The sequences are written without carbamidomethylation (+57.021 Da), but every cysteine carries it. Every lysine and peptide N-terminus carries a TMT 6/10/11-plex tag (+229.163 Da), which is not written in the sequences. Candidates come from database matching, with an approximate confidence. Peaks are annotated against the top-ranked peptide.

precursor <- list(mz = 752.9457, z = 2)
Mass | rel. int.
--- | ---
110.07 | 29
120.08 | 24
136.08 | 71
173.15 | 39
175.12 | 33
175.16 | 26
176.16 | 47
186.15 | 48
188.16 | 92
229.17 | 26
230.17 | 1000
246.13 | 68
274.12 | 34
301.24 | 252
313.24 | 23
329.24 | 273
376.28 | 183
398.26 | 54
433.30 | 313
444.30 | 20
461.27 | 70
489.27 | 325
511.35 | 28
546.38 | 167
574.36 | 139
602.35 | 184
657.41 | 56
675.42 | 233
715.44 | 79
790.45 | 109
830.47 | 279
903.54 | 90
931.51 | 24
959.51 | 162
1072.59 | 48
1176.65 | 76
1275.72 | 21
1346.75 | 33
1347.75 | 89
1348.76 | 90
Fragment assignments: 230.17 is intact tag, 489.27 is b2, 433.30 is y2, 830.47 is b5, 329.24 is b1, 301.24 is a1, 675.42 is y4, 602.35 is b3, 376.28 is y1, 546.38 is y3, 959.51 is b6, 574.36 is a3, 790.45 is y5, 903.54 is y6, 715.44 is b4, 1176.65 is y8, 461.27 is a2, 246.13 is CI-CO internal, 657.41 is y4-H2O, 1072.59 is b7, 274.12 is CI internal, 931.51 is a6
Candidates:
1. VCIIDEIGK, probability 0.99
Chemical formula: C61[13C]8H119N13[15N]2O19S; Error: +2.1 ppm; Explained intensity: 84%; Bond coverage: 8 of 8; Protein match: Cancer-related nucleoside-triphosphatase homolog (Ntpcr, Q9CQA9); Taxon: Mus musculus; Stretches of unproven order: none

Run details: The sample under study is from Mus musculus. Experimental condition: strain: C57BL/6 background; material: tibialis anterior muscle; health: mixed: healthy and Duchenne muscular dystrophy models; time: 16 weeks of age; multiplexed genotypes: wild type, mdx, mdx52 (3 mice each); fraction: IEF fraction 46. Cleaved with trypsin. Instrument = Q Exactive; fragmentation = HCD.